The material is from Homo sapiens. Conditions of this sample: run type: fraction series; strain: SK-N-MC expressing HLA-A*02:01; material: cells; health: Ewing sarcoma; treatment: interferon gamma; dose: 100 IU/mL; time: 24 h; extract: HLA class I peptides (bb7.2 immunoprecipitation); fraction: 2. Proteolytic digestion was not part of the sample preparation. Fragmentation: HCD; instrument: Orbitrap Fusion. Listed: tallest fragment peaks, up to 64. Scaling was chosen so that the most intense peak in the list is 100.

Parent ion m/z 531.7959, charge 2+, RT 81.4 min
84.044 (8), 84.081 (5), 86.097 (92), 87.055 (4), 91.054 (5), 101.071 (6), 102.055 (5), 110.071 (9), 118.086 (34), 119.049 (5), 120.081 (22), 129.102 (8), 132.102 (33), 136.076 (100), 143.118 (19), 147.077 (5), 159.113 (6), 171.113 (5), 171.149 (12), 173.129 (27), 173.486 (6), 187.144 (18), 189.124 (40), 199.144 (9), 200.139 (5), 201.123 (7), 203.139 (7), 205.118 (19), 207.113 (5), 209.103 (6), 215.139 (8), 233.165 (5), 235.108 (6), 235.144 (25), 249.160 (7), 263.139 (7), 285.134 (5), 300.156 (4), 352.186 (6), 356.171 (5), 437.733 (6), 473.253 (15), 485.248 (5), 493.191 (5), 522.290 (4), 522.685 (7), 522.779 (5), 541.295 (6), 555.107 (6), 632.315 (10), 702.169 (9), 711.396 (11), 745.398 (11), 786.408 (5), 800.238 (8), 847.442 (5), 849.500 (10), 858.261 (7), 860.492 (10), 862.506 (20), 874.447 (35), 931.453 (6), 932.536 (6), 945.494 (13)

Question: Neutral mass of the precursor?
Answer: Evaluating 2 × (m/z − 1.00728) gives 1061.577 Da.

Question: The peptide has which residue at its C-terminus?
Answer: Valine [V].

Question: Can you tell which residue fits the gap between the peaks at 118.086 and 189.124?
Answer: The gap comes to 71.038. The residue that fits is alanine (A), residue mass 71.037.

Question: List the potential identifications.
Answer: VVADGVGLYAV
Confidence: 99%
Other candidates: -

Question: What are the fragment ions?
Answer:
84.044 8 unknown
84.081 5 unknown
86.097 92 immonium L/I
87.055 4 unknown
91.054 5 unknown
101.071 6 unknown
102.055 5 unknown
110.071 9 unknown
118.086 34 y1
119.049 5 unknown
120.081 22 unknown
129.102 8 unknown
132.102 33 unknown
136.076 100 immonium Y
143.118 19 unknown
147.077 5 unknown
159.113 6 unknown
171.113 5 y2-18
171.149 12 a2
173.129 27 unknown
173.486 6 unknown
187.144 18 unknown
189.124 40 y2
199.144 9 b2
200.139 5 unknown
201.123 7 unknown
203.139 7 unknown
205.118 19 unknown
207.113 5 unknown
209.103 6 unknown
215.139 8 unknown
233.165 5 unknown
235.108 6 unknown
235.144 25 unknown
249.160 7 unknown
263.139 7 unknown
285.134 5 unknown
300.156 4 unknown
352.186 6 y3
356.171 5 unknown
437.733 6 unknown
473.253 15 unknown
485.248 5 unknown
493.191 5 unknown
522.290 4 y5
522.685 7 unknown
522.779 5 unknown
541.295 6 b6
555.107 6 unknown
632.315 10 unknown
702.169 9 unknown
711.396 11 b8
745.398 11 unknown
786.408 5 unknown
800.238 8 unknown
847.442 5 unknown
849.500 10 unknown
858.261 7 unknown
860.492 10 unknown
862.506 20 unknown
874.447 35 unknown
931.453 6 unknown
932.536 6 unknown
945.494 13 b10